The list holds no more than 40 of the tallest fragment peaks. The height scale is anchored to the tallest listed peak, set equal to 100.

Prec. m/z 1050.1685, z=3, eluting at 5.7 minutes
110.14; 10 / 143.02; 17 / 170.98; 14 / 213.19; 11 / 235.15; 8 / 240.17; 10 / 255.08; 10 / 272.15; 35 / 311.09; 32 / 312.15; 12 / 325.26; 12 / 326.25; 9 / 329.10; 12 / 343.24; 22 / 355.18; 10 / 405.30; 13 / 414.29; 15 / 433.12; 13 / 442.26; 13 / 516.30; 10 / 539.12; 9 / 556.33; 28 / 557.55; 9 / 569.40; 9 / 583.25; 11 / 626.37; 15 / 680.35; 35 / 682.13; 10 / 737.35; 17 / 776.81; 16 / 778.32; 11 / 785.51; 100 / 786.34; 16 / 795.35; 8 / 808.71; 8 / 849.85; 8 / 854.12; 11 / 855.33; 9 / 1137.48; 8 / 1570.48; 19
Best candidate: AVSALATESGHPDSQKPPTHPGTSDSYSAPR 0.90
PTMs: none
Calculated mass: 3147.4857 Da
Intensity explained: 62%
Backbone bonds with an ion: 10 of 30
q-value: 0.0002
Assignments:
110.14  imm(H)
143.02  a(2)
170.98  b(2)
240.17  b(3)-H2O
255.08  y(2)-NH3
272.15  y(2)
311.09  b(4)-H2O
325.26  y(3)-H2O
329.10  b(4)
343.24  y(3)
414.29  a(5)
442.26  b(5)
569.40  y(11)^2
680.35  y(6)
776.81  y(15)-NH3^2 or y(15)-H2O^2
778.32  y(7)-NH3
785.51  y(15)^2
795.35  y(7)
849.85  y(16)^2
1137.48  y(11)

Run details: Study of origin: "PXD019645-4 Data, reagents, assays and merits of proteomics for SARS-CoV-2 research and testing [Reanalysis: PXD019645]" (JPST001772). Protein digestion was performed with trypsin. Spectrometer: Orbitrap Fusion Lumos. Fragment m/z values are accurate only to about 0.5.